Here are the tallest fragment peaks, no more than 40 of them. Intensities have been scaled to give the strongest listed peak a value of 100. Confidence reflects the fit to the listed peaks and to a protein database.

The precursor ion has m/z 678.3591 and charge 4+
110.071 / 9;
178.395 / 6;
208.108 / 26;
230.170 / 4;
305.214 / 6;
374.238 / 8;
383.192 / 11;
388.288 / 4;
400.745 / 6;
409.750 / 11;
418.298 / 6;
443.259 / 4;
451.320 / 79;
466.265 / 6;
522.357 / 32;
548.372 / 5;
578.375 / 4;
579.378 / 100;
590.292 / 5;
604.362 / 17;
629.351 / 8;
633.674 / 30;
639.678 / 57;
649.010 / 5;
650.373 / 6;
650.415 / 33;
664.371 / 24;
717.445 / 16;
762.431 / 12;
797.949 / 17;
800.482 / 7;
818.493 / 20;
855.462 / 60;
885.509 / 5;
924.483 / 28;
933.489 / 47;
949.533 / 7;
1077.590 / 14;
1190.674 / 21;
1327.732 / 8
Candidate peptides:
- [TMTpro]-LGELTMQLHPVADSS[Phospho]PAGAK[TMTpro] (85%)
- [TMTpro]-LGELTMQLHPVADS[Phospho]SPAGAK[TMTpro] (15%)
The fragments leave the site open.
Mods: a TMTpro tag on the N-terminus, phosphorylation on S15 and a TMTpro tag on K20
Calculated mass: 2709.4058 Da
Precursor error: +0.6 ppm
Intensity explained: 71%
Bonds covered: 16 of 19
From protein: BPTF-associated chromatin complex component 1 (BACC1, Q8IXM2)
Residues: 22-41
Species: Homo sapiens
Measured neutral mass: 2709.407 Da
Marked peaks, assuming the first: y3 = 579.378, y1 = 451.320, b13(2+) = 855.462, b15-H3PO4(2+) = 933.489, y4 = 650.415, y2 = 522.357, b9(2+) = 664.371, b8 = 1190.674, b5 = 818.493, b12(2+) = 797.949, b3 = 604.362, b4 = 717.445, b7 = 1077.590, b11(2+) = 762.431, int(PVAD) = 383.192, imm. H = 110.071, b9 = 1327.732, y5(2+) = 374.238, b6 = 949.533, b5-H2O = 800.482, intact tag = 305.214, b1 = 418.298

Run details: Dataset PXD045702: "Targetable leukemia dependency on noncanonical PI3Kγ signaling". Derived from Homo sapiens. Sample details: extract: phosphopeptide enrichment (Fe-NTA). Digestion enzyme: trypsin. Instrument used: Orbitrap Fusion Lumos. Fragmentation used: HCD.